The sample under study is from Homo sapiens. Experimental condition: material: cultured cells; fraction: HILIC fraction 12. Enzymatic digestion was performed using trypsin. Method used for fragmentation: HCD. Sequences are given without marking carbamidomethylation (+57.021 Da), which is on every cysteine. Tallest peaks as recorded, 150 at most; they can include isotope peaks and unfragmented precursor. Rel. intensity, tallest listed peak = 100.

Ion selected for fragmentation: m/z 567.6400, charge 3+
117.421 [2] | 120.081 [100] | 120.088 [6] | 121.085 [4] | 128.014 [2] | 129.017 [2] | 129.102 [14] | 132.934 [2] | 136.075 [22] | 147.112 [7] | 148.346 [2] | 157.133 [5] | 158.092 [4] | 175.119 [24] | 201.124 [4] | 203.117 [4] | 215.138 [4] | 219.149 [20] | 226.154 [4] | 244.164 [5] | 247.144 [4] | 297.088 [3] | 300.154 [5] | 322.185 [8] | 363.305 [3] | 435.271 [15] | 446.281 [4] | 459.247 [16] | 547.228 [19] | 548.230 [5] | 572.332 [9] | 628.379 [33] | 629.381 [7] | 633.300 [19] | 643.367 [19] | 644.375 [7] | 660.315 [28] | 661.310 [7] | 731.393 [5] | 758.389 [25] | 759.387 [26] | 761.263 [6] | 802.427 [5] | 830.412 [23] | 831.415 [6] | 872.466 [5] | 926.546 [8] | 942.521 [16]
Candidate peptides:
1) RCTEIVAIDALHFR | very likely
Modified residues: only the fixed ones; Formula: C74H121N23O21S; Precursor error: +9.0 ppm; Explained intensity: 61%; Species: Homo sapiens; Measured neutral mass: 1699.898 Da
Peak assignments:
- y1, 175.119
- y2, 322.185
- y3, 459.247
- y4, 572.332
- y5, 643.367
- y6, 758.389
- y8, 942.521
- b4, 547.228
- b5, 660.315
- b6, 759.387
- b7, 830.412
- y1-NH3, 158.092
- a7, 802.427
- AID internal, 300.154
- imm F, 120.081
- imm F iso1, 121.085
- b4 iso1, 548.230
- y5 iso1, 644.375
- b7 iso1, 831.415